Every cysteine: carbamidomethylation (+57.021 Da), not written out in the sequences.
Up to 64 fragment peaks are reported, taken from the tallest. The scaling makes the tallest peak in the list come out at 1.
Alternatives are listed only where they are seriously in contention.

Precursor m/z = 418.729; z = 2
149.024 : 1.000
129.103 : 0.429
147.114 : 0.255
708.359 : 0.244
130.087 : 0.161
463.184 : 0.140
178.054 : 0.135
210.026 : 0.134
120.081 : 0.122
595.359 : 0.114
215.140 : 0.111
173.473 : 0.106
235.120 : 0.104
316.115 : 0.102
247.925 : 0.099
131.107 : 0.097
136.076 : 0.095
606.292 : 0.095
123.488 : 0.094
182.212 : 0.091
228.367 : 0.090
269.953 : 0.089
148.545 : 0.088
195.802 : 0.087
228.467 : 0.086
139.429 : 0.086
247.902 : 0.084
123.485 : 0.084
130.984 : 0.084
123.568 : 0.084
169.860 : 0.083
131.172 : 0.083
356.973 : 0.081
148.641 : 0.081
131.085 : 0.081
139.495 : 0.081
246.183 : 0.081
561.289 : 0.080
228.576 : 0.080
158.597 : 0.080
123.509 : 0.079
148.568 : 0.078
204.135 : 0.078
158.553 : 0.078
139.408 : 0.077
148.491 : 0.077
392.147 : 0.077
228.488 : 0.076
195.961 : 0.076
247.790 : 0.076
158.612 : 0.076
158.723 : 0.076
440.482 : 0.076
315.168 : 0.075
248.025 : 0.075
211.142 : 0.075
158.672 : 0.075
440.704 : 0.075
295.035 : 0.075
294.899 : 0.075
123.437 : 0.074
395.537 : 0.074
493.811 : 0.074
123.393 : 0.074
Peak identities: immonium F at 120.08, y1-H2O at 129.10, y1-NH3 at 130.09, y1 at 147.11, y2 at 246.18, y5 at 561.29, y6 at 708.36
What it could be:
1. KFDEAVK, 0.90
Molecular formula: C38H61N9O12; Calculated monoisotopic mass: 835.4440 Da; Backbone bonds with an ion: 4 of 6; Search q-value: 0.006; Protein match: Conserved hypothetical thioredoxin protein (KsCSTR_03830, Q1PXU8); Position in protein: 97-103

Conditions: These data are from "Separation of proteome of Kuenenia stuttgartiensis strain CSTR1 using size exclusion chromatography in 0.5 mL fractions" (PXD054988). The specimen is from Candidatus Kuenenia stuttgartensis. Conditions of this sample: run type: fraction series; strain: CSTR1; material: cell extract; extract: size exclusion fraction F18 (0.5 mL); fraction: F18. The sample was digested using trypsin. Setup: Orbitrap Fusion, HCD.